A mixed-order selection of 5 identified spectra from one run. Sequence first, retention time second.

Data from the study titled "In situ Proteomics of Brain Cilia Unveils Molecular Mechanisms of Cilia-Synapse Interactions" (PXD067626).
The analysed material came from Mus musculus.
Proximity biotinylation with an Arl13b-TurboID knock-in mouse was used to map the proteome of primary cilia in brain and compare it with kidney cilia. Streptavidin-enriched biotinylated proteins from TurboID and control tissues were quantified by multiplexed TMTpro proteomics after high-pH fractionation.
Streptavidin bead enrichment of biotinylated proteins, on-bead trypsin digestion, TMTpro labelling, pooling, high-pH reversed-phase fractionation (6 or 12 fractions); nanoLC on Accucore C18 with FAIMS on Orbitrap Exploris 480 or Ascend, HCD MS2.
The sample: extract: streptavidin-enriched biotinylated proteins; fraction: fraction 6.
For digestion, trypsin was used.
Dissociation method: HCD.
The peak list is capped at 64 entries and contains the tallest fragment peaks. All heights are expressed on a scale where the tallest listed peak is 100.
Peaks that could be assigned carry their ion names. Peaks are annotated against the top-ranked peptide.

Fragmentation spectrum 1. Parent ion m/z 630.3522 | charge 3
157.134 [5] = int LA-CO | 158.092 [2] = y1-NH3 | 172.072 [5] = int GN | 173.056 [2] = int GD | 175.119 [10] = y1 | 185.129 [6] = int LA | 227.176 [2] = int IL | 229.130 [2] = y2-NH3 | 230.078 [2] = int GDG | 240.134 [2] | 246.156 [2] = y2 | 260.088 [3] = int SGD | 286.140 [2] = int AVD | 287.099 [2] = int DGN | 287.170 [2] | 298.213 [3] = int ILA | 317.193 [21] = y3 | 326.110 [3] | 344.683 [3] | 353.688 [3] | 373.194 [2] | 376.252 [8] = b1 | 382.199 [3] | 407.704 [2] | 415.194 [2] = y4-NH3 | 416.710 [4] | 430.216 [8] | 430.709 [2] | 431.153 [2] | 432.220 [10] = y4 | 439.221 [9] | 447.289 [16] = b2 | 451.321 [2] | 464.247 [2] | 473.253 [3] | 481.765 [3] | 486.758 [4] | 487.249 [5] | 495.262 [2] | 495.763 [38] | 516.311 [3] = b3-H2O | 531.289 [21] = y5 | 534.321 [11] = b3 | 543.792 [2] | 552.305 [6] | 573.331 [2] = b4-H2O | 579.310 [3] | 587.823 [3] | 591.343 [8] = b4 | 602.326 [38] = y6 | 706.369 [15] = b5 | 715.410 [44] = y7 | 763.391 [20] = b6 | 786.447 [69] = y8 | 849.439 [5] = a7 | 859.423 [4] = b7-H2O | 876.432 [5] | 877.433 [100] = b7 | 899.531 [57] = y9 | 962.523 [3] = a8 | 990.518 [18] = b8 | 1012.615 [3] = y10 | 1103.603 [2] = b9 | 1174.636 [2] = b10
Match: [TMTpro]-AASGDGNILALAVDAAR
Certainty: 99%
Alternative assignments: nothing close
Retention time: 74.8 min

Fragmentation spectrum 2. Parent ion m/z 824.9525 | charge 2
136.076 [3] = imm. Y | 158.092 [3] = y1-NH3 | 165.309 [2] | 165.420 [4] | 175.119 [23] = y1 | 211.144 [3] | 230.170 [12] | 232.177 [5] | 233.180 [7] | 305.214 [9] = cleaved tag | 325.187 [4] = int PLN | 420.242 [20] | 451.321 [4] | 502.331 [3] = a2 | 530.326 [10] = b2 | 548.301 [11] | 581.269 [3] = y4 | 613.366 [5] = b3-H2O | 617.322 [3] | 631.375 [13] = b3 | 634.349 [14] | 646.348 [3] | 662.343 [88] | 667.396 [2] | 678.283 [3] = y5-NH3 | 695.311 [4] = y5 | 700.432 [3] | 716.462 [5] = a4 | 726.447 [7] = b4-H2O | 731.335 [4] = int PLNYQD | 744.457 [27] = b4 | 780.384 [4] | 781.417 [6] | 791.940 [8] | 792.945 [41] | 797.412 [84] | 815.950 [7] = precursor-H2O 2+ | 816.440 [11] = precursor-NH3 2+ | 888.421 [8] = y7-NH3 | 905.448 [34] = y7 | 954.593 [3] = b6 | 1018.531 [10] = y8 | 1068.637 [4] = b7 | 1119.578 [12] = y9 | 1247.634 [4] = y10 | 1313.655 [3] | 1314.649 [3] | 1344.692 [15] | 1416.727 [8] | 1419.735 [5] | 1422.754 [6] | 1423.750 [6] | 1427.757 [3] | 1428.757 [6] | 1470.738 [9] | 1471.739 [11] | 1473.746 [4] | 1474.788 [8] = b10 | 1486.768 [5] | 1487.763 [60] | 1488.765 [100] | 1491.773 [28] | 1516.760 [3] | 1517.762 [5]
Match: [TMTpro]-PQTLPLNYQDR
Certainty: 99%
Alternative assignments: nothing close
Retention time: 46.5 min

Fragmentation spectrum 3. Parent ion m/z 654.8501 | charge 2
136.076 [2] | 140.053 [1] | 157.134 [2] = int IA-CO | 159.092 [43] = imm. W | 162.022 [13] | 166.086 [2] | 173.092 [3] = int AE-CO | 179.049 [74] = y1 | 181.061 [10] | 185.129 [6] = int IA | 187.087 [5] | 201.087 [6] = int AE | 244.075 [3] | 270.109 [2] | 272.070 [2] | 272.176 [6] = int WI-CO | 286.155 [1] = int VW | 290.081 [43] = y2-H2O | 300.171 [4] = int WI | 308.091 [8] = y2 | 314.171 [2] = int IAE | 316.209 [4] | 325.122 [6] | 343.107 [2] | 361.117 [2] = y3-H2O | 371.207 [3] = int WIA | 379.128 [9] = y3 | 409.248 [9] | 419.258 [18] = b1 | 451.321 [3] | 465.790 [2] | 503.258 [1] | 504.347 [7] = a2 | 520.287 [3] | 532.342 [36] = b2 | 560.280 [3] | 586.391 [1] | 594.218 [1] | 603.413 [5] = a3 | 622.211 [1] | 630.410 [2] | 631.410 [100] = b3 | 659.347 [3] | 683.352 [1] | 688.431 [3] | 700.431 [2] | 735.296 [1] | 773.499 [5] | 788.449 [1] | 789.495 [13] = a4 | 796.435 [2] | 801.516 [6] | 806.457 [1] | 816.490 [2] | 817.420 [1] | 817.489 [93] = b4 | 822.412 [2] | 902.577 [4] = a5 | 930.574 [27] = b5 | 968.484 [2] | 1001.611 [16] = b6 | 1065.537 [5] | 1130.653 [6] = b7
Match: [TMTpro]-NIVWIAEC[Carbamidomethyl]
Certainty: 99%
Alternative assignments: nothing close
Retention time: 72.7 min

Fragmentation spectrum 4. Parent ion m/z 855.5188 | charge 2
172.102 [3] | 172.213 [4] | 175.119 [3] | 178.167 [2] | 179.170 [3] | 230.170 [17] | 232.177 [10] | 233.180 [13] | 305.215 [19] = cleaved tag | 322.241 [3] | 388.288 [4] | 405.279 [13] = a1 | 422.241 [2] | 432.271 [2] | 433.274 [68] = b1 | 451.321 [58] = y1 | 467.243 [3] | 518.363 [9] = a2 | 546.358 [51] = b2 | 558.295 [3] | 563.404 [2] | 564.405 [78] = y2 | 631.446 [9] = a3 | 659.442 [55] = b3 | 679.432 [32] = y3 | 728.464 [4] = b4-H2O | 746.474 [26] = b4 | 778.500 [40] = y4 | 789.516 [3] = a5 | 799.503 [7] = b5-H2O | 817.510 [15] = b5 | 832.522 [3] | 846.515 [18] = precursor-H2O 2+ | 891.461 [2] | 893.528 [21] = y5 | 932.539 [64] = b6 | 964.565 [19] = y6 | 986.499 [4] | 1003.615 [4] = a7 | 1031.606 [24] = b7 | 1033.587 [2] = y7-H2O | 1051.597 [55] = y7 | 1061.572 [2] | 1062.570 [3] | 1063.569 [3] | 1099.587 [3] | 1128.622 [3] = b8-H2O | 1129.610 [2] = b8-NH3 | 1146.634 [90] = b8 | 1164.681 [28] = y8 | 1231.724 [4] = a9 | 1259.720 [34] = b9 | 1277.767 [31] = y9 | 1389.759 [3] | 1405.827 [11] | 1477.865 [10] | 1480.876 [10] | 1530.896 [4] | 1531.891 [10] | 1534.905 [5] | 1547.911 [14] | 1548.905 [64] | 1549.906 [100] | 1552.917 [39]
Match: [TMTpro]-QLLSADVDIK[TMTpro]
Certainty: 99%
Alternative assignments: nothing close
Retention time: 68.0 min

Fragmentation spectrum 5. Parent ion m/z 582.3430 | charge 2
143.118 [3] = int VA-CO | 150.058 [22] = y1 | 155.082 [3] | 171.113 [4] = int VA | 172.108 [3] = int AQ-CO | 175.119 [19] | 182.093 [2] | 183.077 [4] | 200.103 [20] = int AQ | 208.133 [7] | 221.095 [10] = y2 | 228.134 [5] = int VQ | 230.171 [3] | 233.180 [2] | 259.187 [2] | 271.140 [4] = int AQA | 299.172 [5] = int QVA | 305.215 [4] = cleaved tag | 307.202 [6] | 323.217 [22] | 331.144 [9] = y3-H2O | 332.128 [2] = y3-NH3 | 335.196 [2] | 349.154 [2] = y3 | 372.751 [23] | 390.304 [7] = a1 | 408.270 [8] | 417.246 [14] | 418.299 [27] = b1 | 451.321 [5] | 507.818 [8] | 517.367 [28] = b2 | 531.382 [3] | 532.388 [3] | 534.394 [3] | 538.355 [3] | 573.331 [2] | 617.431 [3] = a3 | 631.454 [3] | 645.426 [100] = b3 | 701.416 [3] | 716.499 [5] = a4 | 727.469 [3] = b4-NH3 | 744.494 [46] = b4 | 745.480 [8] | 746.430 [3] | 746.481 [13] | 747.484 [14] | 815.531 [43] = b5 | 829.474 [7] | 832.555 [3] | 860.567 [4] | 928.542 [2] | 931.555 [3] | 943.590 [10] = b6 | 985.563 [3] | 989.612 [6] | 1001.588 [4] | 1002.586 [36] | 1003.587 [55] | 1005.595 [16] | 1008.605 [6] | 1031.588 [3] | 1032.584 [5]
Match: [TMTpro]-IVQVAQAM
Certainty: 99%
Alternative assignments: nothing close
Retention time: 65.7 min